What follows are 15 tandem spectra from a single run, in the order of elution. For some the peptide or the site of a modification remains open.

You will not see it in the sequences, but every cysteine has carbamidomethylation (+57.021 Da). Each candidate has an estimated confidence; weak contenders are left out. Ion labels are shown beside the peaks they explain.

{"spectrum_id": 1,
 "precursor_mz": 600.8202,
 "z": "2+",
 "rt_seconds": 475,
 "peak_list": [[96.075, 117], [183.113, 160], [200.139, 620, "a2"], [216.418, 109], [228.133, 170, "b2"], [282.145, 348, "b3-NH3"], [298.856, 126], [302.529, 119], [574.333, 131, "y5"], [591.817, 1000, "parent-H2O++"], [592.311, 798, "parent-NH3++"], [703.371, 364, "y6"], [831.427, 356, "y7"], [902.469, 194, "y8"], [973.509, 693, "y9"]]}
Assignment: QVAAQEAERAK (99%)
Elemental formula: C49H85N17O18
Calculated monoisotopic mass: 1199.6258 Da

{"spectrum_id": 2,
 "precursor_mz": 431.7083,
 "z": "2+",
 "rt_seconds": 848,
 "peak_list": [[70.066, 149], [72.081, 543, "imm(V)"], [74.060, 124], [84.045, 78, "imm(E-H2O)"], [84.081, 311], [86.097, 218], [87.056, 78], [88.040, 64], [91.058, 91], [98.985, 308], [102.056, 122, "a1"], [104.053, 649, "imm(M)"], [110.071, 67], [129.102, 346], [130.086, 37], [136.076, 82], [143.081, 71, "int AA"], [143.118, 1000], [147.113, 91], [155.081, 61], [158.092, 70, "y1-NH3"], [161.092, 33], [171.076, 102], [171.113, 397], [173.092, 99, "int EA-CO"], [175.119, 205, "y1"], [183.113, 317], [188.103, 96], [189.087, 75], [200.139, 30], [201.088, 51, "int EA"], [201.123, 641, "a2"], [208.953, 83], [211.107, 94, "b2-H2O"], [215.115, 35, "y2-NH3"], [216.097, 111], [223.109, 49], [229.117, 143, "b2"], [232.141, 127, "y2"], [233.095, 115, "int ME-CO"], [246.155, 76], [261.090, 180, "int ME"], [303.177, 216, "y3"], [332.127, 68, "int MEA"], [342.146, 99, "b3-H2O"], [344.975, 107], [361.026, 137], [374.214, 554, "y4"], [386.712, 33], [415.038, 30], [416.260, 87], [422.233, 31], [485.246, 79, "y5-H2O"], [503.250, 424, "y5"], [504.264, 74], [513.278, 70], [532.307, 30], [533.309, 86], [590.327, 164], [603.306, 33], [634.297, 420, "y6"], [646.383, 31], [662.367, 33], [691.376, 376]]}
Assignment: EVMEAAGR (98%)
Elemental formula: C34H59N11O13S
Calculated monoisotopic mass: 861.4015 Da

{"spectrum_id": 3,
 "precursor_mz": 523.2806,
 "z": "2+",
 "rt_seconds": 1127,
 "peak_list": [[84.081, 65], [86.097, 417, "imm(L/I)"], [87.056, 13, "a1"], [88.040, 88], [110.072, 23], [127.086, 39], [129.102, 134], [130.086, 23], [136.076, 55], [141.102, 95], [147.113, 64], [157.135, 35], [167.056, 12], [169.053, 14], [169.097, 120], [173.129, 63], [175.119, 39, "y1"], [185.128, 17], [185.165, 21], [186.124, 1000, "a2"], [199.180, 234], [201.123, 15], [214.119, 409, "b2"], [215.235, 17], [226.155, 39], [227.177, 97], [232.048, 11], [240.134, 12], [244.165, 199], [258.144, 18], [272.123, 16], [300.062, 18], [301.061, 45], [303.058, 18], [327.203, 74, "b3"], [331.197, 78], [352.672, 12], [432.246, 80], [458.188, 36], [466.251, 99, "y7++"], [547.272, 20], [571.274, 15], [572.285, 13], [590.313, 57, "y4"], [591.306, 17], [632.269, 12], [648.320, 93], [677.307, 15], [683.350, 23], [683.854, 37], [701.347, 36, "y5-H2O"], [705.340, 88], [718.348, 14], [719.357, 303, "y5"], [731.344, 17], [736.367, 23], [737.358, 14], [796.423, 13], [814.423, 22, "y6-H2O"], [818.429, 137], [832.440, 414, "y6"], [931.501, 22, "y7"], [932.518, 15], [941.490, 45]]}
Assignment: NVLEQMRR (40%)

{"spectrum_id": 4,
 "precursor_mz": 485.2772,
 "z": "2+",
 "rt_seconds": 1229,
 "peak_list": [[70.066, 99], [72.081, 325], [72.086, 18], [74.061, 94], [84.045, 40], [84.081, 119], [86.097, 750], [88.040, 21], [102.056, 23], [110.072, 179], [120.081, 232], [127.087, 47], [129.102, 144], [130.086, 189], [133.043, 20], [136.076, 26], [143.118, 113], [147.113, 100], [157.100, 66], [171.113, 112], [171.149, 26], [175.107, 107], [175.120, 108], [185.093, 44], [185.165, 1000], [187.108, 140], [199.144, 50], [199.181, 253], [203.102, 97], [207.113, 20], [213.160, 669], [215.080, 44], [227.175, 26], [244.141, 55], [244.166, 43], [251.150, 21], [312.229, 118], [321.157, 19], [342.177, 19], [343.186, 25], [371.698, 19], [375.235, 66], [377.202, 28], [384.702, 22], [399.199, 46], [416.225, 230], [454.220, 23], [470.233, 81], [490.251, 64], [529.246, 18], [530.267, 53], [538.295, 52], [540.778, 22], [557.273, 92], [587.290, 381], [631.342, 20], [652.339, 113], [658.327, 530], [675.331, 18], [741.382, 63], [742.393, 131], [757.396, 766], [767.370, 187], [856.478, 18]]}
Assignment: not identified

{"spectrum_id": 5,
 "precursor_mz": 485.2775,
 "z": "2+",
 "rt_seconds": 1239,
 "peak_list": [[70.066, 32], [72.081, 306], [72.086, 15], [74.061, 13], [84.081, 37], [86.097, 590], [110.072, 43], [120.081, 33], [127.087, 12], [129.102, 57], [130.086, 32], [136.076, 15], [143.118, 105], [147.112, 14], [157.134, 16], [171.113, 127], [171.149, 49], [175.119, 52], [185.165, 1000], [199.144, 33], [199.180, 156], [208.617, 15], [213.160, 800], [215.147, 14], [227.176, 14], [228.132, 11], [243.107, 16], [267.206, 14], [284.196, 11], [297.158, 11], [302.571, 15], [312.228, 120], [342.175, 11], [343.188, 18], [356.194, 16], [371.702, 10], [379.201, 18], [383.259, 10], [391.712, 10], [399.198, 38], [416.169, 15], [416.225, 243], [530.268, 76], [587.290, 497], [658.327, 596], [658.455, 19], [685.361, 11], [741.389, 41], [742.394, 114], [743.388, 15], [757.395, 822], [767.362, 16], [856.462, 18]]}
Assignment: no reliable match

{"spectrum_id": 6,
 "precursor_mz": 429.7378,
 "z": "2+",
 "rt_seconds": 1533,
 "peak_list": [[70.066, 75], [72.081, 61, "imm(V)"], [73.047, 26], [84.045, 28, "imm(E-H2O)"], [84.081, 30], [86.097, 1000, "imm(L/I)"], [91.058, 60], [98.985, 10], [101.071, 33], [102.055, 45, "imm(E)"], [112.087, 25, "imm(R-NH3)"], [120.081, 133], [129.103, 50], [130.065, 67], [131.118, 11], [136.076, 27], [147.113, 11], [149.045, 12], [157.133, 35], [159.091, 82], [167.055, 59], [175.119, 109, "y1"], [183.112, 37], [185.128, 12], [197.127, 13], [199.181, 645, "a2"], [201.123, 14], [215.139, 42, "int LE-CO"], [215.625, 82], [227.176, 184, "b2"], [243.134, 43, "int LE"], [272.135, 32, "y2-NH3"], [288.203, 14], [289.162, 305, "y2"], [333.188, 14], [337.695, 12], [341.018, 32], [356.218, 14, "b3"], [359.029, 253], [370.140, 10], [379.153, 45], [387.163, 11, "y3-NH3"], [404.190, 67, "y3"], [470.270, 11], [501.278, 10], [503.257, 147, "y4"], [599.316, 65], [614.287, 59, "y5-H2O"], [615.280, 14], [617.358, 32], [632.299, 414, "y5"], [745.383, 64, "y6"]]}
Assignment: LLEVDNR (90%)
Elemental formula: C36H63N11O13
Calculated monoisotopic mass: 857.4607 Da

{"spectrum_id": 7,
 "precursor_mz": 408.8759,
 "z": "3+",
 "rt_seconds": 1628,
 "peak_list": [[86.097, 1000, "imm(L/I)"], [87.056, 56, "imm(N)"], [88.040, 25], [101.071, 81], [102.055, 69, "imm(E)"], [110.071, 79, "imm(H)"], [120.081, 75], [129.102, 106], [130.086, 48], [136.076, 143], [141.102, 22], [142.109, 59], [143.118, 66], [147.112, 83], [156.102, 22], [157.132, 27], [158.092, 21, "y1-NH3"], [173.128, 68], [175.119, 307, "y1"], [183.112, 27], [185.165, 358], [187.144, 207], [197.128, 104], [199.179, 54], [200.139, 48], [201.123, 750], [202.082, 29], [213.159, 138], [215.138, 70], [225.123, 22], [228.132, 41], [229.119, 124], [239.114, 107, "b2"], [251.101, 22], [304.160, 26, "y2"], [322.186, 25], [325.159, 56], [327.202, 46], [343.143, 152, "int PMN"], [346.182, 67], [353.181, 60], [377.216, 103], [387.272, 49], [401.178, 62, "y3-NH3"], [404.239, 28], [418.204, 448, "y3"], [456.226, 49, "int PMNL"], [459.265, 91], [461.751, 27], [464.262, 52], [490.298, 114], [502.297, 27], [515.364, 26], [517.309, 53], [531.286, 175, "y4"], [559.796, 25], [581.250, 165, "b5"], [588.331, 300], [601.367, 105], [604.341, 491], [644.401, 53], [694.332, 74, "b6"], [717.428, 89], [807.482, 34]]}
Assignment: THPMNLLNER (99%)
Elemental formula: C51H85N17O16S
Calculated monoisotopic mass: 1223.6081 Da

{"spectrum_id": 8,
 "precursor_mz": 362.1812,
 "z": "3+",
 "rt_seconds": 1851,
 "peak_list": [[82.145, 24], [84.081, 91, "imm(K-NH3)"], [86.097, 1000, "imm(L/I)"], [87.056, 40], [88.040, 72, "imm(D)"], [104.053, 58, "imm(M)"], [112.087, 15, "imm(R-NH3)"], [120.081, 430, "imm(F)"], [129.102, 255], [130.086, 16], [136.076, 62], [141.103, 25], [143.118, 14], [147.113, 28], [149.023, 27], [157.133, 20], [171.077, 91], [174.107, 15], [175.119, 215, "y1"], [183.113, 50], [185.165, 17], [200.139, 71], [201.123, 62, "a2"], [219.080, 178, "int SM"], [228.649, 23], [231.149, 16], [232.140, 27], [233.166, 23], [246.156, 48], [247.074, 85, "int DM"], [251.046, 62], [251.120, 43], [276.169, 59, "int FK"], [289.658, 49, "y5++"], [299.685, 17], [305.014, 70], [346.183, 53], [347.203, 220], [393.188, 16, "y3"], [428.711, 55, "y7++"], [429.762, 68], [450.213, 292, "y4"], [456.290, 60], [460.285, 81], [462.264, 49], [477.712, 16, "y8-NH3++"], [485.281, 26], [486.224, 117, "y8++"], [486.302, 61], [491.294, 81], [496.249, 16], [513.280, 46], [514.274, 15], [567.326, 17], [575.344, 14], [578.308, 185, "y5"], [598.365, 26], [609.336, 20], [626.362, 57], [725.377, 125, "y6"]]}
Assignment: IDMFKGSMR (98%)
Elemental formula: C46H77N13O13S2
Calculated monoisotopic mass: 1083.5205 Da

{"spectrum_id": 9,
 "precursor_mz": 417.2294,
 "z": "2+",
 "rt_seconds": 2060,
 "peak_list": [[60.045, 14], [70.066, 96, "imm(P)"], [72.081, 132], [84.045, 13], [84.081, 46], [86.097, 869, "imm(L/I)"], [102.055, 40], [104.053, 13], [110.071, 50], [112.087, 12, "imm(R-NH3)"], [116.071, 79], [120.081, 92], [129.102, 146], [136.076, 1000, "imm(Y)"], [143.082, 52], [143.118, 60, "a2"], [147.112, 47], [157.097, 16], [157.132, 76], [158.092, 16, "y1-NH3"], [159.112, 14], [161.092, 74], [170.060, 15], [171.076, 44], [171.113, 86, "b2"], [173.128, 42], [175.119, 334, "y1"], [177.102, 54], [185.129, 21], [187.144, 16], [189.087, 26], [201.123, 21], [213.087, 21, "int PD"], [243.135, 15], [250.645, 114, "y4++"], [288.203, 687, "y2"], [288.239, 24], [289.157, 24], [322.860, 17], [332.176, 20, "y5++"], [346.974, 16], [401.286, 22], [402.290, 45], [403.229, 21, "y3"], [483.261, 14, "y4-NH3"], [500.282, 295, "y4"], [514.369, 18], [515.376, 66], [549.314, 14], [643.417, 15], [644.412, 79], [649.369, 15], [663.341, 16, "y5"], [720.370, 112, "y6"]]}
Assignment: LGYPDLR (90%)
Elemental formula: C38H60N10O11
Calculated monoisotopic mass: 832.4443 Da

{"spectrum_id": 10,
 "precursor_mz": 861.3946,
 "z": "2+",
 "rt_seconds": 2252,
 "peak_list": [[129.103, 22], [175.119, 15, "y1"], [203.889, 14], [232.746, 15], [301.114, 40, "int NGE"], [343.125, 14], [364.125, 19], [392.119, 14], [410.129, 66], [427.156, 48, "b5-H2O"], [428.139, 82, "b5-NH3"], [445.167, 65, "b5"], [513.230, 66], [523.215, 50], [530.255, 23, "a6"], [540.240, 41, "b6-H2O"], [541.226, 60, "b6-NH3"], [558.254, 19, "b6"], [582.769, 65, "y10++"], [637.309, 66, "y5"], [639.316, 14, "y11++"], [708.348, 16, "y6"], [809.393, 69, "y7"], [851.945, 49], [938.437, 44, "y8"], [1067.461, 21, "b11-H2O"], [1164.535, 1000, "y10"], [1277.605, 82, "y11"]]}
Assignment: GSNGELPEETAPAYMR (90%)
Elemental formula: C72H112N20O27S
Calculated monoisotopic mass: 1720.7726 Da

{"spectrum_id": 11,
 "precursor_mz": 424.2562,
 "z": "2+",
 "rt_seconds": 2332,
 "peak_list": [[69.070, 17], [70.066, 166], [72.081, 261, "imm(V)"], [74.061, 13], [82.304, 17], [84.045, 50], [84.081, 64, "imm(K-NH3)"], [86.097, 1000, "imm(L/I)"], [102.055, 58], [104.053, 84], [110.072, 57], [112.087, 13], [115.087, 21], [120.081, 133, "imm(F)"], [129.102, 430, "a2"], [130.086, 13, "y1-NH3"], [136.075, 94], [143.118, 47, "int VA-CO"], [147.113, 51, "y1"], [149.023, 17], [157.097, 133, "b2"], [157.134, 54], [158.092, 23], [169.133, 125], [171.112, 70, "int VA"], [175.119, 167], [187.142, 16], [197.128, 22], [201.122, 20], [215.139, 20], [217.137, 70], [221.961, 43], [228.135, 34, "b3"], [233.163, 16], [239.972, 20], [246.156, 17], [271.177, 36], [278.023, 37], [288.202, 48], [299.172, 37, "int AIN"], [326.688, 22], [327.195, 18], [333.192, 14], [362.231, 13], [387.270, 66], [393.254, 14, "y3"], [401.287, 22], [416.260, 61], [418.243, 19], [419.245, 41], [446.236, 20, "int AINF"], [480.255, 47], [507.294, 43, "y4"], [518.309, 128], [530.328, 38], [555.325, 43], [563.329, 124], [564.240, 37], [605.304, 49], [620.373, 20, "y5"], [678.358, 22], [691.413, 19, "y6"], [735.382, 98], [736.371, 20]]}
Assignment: GVAINFVK (65%)

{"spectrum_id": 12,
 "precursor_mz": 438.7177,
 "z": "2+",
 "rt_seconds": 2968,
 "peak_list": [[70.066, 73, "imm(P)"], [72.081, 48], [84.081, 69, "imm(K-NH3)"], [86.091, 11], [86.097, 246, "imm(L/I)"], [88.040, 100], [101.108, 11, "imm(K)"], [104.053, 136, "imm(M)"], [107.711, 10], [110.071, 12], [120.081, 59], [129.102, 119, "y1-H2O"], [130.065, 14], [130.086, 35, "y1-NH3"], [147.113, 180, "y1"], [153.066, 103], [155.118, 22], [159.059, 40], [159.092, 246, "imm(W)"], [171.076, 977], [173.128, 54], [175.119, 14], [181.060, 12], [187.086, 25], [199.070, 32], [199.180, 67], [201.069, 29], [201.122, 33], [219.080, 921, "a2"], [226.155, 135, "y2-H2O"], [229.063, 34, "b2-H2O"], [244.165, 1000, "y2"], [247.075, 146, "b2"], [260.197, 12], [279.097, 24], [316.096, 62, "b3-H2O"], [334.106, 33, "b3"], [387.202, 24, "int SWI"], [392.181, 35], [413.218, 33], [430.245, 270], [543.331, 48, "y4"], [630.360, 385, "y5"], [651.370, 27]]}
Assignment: [Acetyl]-M[Oxidation]GSWIPK (45%); alternatively [Acetyl]-M[Oxidation]GSIWPK (5%)
Two adjacent residues could be the other way round.

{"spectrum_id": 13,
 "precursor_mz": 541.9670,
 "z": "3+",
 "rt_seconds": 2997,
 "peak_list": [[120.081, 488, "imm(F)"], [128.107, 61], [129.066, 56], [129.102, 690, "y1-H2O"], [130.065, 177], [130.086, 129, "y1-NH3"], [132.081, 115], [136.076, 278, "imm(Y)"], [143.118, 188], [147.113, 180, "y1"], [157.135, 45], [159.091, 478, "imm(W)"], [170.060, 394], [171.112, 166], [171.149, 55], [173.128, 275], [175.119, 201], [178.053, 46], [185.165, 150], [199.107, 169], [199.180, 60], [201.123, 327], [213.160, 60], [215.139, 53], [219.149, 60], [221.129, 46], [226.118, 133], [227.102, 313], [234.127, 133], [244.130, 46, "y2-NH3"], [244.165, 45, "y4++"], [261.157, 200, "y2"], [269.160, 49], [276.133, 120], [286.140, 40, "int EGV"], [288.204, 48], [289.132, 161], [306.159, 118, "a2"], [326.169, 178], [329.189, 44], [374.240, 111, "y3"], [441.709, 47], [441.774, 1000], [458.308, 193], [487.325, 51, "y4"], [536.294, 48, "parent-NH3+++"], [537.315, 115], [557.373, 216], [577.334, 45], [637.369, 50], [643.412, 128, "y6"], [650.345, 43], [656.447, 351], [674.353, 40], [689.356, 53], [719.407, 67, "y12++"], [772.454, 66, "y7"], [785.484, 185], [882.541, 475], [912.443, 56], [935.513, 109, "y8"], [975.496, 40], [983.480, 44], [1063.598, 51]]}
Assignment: WFQVKYEGVILNK (99%)
Elemental formula: C79H118N18O19
Calculated monoisotopic mass: 1622.8821 Da

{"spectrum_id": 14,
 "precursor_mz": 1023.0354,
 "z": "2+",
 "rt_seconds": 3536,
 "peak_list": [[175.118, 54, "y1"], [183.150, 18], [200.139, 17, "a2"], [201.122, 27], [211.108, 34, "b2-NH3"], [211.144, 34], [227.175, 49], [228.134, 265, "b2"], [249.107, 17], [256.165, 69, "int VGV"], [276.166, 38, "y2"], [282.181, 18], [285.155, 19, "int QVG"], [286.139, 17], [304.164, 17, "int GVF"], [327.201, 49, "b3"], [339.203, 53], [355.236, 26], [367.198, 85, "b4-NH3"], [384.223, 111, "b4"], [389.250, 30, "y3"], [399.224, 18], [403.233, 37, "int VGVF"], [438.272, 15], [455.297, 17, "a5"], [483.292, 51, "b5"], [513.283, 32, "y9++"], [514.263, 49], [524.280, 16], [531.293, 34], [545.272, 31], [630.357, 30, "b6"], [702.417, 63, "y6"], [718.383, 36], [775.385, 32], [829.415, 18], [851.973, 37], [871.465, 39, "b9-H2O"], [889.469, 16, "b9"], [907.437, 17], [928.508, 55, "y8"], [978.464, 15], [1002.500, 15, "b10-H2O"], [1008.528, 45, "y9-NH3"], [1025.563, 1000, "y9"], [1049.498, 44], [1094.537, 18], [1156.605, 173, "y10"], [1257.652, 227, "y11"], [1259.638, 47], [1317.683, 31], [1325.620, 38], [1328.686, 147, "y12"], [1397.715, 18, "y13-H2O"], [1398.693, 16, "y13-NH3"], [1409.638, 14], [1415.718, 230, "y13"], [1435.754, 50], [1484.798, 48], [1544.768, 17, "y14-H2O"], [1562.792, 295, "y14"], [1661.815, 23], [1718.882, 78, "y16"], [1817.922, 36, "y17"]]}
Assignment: VQVGVFSATMPPEALEITR (90%)
Elemental formula: C91H149N23O28S
Calculated monoisotopic mass: 2044.0663 Da

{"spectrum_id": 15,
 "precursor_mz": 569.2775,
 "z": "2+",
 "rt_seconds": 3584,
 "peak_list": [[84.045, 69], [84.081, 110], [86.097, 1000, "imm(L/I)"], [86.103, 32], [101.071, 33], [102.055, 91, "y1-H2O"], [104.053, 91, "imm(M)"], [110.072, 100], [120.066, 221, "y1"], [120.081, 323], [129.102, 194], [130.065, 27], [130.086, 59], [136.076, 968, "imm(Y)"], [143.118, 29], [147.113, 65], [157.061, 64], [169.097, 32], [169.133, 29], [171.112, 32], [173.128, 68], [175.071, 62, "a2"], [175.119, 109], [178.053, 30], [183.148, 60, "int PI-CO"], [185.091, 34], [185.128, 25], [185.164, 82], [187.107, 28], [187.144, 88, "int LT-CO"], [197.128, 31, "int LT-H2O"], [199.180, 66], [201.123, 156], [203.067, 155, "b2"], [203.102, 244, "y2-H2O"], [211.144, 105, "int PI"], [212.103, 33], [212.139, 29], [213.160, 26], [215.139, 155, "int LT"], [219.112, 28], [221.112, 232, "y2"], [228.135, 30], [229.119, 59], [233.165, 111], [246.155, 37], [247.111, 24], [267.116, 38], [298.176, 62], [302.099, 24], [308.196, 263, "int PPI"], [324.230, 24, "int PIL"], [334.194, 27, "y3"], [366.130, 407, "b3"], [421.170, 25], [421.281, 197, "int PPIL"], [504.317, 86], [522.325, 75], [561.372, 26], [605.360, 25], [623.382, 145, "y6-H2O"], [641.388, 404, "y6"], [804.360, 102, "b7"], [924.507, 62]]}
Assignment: SDYMPPILTT (98%)
Elemental formula: C51H80N10O17S
Calculated monoisotopic mass: 1136.5424 Da

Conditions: Peptides were generated by digestion with trypsin. Instrument for these spectra: Q Exactive HF.